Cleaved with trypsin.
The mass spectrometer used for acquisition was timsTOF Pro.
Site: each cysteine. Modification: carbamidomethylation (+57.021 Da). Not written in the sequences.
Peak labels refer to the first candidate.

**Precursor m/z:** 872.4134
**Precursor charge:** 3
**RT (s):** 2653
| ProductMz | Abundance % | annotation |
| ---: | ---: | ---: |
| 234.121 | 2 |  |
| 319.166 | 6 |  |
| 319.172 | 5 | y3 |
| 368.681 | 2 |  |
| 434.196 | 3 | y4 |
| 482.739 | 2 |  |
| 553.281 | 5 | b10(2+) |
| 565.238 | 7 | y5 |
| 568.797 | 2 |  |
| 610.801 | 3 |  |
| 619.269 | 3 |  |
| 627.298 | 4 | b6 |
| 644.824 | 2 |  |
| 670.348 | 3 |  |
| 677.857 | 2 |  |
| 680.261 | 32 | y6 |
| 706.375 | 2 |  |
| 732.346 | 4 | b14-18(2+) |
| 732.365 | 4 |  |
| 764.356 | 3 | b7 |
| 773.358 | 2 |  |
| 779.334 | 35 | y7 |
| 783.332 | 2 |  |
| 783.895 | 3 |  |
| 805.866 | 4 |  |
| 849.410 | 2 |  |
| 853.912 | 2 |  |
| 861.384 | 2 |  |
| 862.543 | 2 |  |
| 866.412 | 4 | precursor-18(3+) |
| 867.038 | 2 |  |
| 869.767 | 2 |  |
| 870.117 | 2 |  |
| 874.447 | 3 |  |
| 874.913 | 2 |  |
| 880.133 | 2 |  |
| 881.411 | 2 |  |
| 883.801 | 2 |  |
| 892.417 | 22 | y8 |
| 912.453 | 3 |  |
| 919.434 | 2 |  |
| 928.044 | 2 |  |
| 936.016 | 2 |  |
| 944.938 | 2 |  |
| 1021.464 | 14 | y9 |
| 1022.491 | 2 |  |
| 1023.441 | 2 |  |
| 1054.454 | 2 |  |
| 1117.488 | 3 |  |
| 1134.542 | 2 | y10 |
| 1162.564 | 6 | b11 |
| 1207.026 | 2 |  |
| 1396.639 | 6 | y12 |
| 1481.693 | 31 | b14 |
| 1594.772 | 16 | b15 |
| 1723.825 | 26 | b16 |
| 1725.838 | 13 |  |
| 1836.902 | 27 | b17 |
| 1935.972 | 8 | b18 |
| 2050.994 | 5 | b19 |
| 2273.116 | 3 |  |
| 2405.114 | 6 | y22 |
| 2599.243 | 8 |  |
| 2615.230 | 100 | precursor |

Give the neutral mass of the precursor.
2614.218 Da [(m/z − 1.00728) × 3].

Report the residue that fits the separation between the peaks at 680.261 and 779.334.
The residue matching the gap of 99.073 is valine (V), residue mass 99.068.

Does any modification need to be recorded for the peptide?
Modifications to report: none.

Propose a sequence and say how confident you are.
LPTEGEHVEIGGFDLEIVDMDGSR
Chance of being right: 0.99

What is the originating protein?
Magnesium and cobalt efflux protein corC-like protein (CCNA_00369, A0A0H3C5Q3), residues 396 to 419.